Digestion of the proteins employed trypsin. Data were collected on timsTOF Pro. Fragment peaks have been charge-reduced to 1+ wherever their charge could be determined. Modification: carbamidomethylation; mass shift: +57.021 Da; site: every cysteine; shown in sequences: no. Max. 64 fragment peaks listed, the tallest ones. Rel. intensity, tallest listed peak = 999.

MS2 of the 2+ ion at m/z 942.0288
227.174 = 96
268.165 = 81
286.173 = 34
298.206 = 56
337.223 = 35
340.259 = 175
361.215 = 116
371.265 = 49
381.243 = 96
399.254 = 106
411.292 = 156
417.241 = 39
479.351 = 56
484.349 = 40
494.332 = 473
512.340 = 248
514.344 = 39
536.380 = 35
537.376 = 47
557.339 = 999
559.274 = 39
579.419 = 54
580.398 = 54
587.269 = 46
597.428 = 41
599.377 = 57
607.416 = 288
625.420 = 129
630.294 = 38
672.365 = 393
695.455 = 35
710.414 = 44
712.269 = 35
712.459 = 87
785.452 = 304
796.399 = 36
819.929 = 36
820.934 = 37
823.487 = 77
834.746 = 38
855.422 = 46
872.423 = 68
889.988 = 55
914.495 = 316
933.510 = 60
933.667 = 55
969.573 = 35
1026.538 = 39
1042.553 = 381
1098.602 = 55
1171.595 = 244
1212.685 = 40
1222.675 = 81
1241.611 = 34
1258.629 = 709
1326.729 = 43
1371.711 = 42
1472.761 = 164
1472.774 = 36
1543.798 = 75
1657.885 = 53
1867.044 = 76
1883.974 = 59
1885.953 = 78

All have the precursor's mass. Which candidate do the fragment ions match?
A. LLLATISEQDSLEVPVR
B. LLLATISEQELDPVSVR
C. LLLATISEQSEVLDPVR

B
How many b and y ions does each candidate match? 14 for A, 20 for B and 14 for C.

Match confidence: secure, 99%
Matched peaks:
227.174  b2
268.165  int LAT-H2O
286.173  int LAT
340.259  b3
361.215  y3
411.292  b4
484.349  a5
494.332  b5-H2O
512.340  b5
557.339  y5
607.416  b6-H2O
625.420  b6
672.365  y6
712.459  b7
785.452  y7
819.929  y15-H2O²⁺
823.487  b8-H2O
914.495  y8
933.510  p-NH3²⁺
969.573  b9
1042.553  y9
1098.602  b10
1171.595  y10
1241.611  y11-NH3
1258.629  y11
1326.729  b12
1371.711  y12
1472.761  y13
1543.798  y14